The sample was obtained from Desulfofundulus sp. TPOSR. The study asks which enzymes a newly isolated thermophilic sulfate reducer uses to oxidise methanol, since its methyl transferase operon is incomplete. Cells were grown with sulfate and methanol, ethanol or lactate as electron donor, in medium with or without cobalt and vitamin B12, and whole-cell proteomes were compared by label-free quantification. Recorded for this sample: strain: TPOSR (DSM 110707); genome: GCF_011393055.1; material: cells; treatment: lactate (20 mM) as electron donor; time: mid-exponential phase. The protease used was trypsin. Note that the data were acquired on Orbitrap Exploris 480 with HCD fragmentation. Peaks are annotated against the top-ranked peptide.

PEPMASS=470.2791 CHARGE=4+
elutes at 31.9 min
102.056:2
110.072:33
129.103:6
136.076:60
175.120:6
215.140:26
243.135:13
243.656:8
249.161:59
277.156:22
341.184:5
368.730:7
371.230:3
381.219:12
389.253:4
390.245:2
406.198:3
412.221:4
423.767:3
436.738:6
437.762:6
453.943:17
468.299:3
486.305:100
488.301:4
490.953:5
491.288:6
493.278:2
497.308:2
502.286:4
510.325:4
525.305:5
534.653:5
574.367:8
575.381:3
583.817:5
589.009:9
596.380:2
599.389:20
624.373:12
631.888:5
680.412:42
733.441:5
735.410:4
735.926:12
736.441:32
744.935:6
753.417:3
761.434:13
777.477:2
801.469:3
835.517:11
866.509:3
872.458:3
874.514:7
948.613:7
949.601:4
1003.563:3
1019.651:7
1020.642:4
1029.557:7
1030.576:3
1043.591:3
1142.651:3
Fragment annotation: 175.12 [y1]; 389.25 [y3]; 486.31 [y4]; 243.66 [y4++]; 599.39 [y5]; 736.44 [y6]; 368.73 [y6++]; 835.52 [y7]; 948.61 [y8]; 1019.65 [y9]; 510.33 [y9++]; 574.37 [y10++]; 631.89 [y11++]; 680.41 [y12++]; 453.94 [y12+++]; 744.94 [y13++]; 801.47 [y14++]; 534.65 [y14+++]; 589.01 [y15+++]; 277.16 [b2]; 390.25 [b3]; 1043.59 [b9]; 1142.65 [b10]; 468.30 [y4-H2O]; 735.93 [y13-H2O++]; 249.16 [a2]; 215.14 [int. TL]; 243.14 [int. LE]; 341.18 [int. PDK]; 406.20 [int. YLE]; 412.22 [int. PDKA]; 525.31 [int. PDKAL]; 624.37 [int. PDKALV]; 102.06 [imm E]; 110.07 [imm H]; 136.08 [imm Y]
Rank 1: LYLEPDKALVHIPTLR [near certain, 99%]
Molecular formula: C88H144N22O23; Mass error: +5.2 ppm; Intensity explained: 81%; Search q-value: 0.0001; Measured neutral mass: 1877.087 Da; Order not shown by the fragments: T14-L15